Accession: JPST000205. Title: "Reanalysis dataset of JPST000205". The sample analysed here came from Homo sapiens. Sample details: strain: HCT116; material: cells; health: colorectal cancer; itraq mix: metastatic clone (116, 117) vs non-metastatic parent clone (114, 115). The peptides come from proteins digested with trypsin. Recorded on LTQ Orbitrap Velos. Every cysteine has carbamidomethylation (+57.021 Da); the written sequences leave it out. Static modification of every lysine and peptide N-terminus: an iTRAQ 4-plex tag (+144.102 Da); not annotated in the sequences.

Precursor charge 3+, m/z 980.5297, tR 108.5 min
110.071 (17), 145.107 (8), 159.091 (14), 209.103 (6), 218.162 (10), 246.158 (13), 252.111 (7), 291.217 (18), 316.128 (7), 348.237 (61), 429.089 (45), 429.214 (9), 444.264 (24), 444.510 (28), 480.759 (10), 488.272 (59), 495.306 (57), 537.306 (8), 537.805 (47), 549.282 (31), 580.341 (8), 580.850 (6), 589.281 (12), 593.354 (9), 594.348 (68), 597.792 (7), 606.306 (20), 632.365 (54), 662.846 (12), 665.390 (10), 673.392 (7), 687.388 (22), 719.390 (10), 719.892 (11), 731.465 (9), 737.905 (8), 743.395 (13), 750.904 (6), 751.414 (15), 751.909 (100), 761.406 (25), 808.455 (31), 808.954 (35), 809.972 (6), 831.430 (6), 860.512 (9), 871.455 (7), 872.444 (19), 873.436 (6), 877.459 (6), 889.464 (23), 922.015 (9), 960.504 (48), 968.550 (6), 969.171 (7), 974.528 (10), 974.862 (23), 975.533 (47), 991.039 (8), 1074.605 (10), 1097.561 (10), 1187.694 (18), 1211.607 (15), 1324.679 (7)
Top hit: TVGGKEDVIWELLNHAQEHFGK
Match probability: 99%
Formula: C125[13C]9H207N34[15N]3O37; Precursor error: +0.2 ppm; Backbone bonds with an ion: 18 of 21; Protein's organism: Bos taurus; Order taken from the database: V2-K5
Explained peaks:
b11^2+ 751.91
b9^2+ 594.35
y2 348.24
b7^2+ 488.27
y3 495.31
y4 632.37
y7 960.50
b7 975.53
b8^2+ 537.81
b12^2+ iso1 808.95
b12^2+ 808.46
y8^2+ 549.28
y5 761.41
p-NH3^3+ 974.86
y6 889.46
b10^2+ 687.39
y9^2+ 606.31
y6-NH3 872.44
y1 291.22
b9 1187.69
imm H 110.07
y9 1211.61
imm W 159.09
y5-H2O 743.40
b1 246.16
y10^2+ 662.85
y11^2+ iso1 719.89
y8 1097.56
b8 1074.61
a1 218.16
y11^2+ 719.39
p-H2O^3+ 974.53
y7^2+ 480.76
b14^2+ 922.02
internal IWE 429.21
b5 731.47
b6 860.51
y10 1324.68
internal WE 316.13
y6-H2O 871.46
internal NH 252.11
y9-NH3^2+ 597.79
internal HA 209.10